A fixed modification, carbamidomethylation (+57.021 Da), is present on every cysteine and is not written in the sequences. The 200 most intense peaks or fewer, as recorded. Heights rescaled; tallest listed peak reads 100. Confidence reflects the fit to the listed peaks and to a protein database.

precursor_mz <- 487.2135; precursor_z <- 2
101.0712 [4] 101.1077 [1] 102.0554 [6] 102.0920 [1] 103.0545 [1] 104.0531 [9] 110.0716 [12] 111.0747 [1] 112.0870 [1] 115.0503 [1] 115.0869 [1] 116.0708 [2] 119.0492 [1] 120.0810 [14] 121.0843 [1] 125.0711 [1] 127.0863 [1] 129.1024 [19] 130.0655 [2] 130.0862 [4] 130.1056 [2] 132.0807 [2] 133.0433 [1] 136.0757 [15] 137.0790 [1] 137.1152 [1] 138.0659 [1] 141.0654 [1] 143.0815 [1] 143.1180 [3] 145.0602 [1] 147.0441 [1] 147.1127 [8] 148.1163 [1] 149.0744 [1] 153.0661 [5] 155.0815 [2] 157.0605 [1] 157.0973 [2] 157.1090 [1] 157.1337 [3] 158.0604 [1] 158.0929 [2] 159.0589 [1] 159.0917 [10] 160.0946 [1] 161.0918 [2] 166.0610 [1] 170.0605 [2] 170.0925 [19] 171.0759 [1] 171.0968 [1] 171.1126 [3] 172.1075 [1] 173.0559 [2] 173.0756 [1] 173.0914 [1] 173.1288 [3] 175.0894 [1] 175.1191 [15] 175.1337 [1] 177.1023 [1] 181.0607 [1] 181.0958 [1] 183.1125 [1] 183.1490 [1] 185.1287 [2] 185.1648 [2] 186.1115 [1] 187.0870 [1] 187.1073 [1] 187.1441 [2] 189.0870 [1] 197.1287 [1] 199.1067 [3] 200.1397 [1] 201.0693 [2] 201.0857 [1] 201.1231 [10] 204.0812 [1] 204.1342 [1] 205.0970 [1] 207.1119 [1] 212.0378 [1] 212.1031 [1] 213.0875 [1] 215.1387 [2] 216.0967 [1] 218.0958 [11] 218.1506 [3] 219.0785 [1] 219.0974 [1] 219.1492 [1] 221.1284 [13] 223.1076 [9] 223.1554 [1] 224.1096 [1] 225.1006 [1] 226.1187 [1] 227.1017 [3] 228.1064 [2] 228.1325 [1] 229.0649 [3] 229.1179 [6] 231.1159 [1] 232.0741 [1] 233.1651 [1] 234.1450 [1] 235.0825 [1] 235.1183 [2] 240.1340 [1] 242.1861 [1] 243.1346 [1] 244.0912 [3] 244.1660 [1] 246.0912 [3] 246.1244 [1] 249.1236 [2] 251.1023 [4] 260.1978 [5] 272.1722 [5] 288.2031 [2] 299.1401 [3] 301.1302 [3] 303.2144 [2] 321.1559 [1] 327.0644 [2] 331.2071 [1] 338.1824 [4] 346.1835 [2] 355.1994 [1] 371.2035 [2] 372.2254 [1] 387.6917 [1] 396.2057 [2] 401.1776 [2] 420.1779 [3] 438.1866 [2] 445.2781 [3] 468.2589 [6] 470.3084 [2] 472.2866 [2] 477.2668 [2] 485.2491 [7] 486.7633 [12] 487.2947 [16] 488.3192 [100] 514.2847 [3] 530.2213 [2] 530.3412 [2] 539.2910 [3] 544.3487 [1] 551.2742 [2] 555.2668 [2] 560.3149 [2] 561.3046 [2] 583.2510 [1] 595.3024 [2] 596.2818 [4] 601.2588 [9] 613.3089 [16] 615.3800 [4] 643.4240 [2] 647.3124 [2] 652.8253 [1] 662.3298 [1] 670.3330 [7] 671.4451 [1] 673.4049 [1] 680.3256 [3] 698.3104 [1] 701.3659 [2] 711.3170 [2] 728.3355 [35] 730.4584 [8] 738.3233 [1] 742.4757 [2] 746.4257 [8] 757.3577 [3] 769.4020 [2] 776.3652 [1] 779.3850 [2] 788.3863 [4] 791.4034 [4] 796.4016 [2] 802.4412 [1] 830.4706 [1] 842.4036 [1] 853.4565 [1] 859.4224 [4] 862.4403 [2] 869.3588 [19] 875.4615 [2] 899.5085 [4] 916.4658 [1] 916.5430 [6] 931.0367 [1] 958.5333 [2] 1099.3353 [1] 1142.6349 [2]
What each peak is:
mz,ion
175.1191,y_1
338.1824,y_2
485.2491,y_3
613.3089,y_4
728.3355,y_5
246.0912,b_2
157.1090,y_1-H2O
158.0929,y_1-NH3
321.1559,y_2-NH3
595.3024,y_4-H2O
596.2818,y_4-NH3
229.0649,b_2-NH3
218.0958,a_2
101.0712,immonium Q
104.0531,immonium M
112.0870,immonium R-NH3
120.0810,immonium F
136.0757,immonium Y
121.0843,immonium F+i
137.0790,immonium Y+i
219.0974,a_2+i
ID: NMDQFYR
Confidence: 0.99
Elemental formula: C42H60N12O13S
Mass error: +0.1 ppm
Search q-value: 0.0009
From protein: Eukaryotic translation initiation factor 5 (NEMVEDRAFT_v1g99103, A7RZU8)
Residues: 10-16
Protein's organism: Nematostella vectensis
Measured neutral mass: 972.412 Da
Stretches of unproven order: N1-M2

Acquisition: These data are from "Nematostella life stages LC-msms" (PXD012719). This one is from Nematostella vectensis. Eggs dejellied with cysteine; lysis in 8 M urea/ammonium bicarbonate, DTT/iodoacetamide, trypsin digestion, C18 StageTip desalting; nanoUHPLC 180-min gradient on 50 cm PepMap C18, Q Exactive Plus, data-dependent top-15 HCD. Enzyme used for proteolysis: trypsin. Fragments with a clear isotope pattern were recalculated as singly charged ions.